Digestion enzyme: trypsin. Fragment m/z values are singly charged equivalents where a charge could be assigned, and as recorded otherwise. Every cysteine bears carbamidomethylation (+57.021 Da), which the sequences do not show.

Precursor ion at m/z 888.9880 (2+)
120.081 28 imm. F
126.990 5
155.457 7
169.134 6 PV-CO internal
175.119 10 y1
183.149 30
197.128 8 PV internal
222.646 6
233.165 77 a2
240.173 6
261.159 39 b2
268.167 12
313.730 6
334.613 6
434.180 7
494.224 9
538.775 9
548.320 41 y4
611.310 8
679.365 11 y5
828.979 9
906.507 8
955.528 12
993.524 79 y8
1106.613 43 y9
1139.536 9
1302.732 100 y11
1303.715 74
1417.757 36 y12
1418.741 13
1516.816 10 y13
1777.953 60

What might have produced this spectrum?
FIVDPVLSNLMPYLR, probability 0.99

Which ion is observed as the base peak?
m/z 1302.732 is identified as y11, representing the last 11 residues (PVLSNLMPYLR), charge 1+.